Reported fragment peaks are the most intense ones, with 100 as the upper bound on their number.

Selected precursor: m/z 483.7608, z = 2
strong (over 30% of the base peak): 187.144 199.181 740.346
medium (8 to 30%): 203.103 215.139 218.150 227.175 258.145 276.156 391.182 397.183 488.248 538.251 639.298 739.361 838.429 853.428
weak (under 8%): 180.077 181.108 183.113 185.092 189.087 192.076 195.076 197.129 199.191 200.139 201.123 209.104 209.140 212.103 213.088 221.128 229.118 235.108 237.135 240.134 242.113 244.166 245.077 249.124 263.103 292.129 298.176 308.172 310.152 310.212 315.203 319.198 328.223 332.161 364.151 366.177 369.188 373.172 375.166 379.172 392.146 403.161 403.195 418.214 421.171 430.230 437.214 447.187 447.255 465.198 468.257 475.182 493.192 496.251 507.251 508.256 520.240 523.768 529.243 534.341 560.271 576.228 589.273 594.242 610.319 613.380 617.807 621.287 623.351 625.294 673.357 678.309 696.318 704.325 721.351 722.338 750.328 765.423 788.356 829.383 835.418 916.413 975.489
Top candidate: LLTTFDEK, probability 99%
Precursor mass error: +0.1 ppm | Explained intensity: 64% | Bond coverage: 6 of 7 | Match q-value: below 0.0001 | Organism: Chlorobaculum tepidum | Precursor neutral mass: 965.507 Da | Stretches of unproven order: E7-K8
Identified fragments:
185.092 → int(TT-H2O)
187.144 → int(LT-CO)
197.129 → int(LT-H2O)
199.181 → a2
203.103 → int(TT)
215.139 → int(LT)
221.128 → int(TF-CO)
227.175 → b2
235.108 → int(FD-CO)
245.077 → int(DE)
249.124 → int(TF)
258.145 → y2-H2O
263.103 → int(FD)
276.156 → y2
310.212 → b3-H2O
328.223 → b3
364.151 → int(TFD)
373.172 → y3-H2O
391.182 → y3
392.146 → int(FDE)
418.214 → y7-H2O^2+
465.198 → int(TTFD)
493.192 → int(TFDE)
520.240 → y4-H2O
538.251 → y4
621.287 → y5-H2O
639.298 → y5
673.357 → b6-H2O
722.338 → y6-H2O
740.346 → y6
835.418 → y7-H2O
853.428 → y7

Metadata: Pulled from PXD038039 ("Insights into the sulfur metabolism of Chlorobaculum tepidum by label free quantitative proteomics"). The sample comes from Chlorobaculum tepidum TLS. Experimental condition: material: whole cell lysate; time: 40 hours post incubation. Enzyme: trypsin. Peptide fragmentation: HCD.